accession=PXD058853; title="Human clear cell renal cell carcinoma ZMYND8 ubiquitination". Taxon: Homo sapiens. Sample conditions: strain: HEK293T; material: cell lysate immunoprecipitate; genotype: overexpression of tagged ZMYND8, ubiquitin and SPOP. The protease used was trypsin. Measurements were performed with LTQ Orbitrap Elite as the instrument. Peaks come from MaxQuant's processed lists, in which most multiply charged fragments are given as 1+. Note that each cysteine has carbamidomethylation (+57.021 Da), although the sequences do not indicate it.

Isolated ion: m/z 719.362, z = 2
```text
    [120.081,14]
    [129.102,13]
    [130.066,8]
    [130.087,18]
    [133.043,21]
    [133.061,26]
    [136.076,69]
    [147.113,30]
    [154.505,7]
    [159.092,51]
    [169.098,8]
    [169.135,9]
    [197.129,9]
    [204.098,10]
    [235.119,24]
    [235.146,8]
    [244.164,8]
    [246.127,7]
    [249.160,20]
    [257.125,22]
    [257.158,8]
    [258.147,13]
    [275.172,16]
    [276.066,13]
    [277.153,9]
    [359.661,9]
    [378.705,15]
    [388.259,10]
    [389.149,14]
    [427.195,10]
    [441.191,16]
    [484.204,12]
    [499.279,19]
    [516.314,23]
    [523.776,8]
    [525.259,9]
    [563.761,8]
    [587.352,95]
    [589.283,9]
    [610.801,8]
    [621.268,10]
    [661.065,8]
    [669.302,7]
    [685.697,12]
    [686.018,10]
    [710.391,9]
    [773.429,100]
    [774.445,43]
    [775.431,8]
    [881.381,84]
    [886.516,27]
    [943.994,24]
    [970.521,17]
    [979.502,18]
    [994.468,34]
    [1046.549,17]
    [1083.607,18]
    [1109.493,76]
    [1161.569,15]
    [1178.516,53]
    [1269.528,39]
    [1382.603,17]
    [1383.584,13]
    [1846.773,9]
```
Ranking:
#1 YLDCLWAQIQK (0.99)
Modifications: only the fixed ones
Share of listed intensity explained: 43%
Backbone bonds with an ion: 9 of 10
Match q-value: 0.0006
Protein: Nuclear cap-binding protein subunit 1 (NCBP1, Q09161)
Species: Homo sapiens
Precursor neutral mass: 1436.709 Da
Specificity: one end was not made by the enzyme
Peak annotations: y1 = 147.11; y2 = 275.17; y3 = 388.26; y4 = 516.31; y5 = 587.35; y6 = 773.43; y7 = 886.52; y8 = 1046.55; y8²⁺ = 523.78; y9 = 1161.57; b2 = 277.15; y1-H2O = 129.10; y1-NH3 = 130.09; y2-NH3 = 258.15; y6-NH3²⁺ = 378.71; a2 = 249.16; int. DC = 276.07; int. LDC = 389.15; imm C(cam) = 133.04; imm Y = 136.08; imm W = 159.09